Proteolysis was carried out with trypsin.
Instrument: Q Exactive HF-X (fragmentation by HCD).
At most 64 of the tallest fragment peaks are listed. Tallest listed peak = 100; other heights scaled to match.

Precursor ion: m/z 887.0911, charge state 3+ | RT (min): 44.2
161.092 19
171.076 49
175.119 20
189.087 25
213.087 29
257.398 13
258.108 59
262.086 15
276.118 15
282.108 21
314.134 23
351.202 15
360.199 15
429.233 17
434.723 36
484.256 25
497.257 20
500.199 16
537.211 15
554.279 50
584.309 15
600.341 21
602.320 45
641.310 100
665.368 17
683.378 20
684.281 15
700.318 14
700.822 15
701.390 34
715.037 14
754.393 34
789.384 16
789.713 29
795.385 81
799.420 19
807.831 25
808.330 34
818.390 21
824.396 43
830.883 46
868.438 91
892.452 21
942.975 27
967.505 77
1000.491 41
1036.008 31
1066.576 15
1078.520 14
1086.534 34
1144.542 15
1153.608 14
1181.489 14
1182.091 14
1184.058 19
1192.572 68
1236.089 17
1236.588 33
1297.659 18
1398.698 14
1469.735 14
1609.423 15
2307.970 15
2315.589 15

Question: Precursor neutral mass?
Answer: 2658.251 Da, calculated as (m/z − 1.00728) × 3.

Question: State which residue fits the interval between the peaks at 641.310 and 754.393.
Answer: The difference is 113.083, which corresponds to leucine or isoleucine (L/I), residue mass 113.084.

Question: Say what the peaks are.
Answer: 641.310 is y6, 868.438 is y8, 795.385 is y24³⁺, 967.505 is y9, 1192.572 is y24²⁺, 258.108 is b3-H2O, 554.279 is y5, 171.076 is b2-H2O, 824.396 is y25³⁺, 1000.491 is y20²⁺, 434.723 is y8²⁺, 1086.534 is y22²⁺, 754.393 is y7, 1236.588 is y25²⁺ iso1, 1036.008 is y21²⁺, 213.087 is internal PD, 942.975 is y19²⁺, 189.087 is b2, 484.256 is y9²⁺, 314.134 is internal PDT, 892.452 is y18²⁺, 175.119 is y1, 497.257 is y4, 799.420 is y16²⁺, 1184.058 is y24-NH3²⁺, 161.092 is a2, 1297.659 is y13, 1236.089 is y25²⁺, 500.199 is internal PDTAD, 360.199 is y3, 276.118 is b3, 1066.576 is y10, 1398.698 is y14, 1469.735 is y15, 1153.608 is y11

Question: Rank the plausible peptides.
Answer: TSSPDTADTADKATGSSVVNLSGHANR, 99%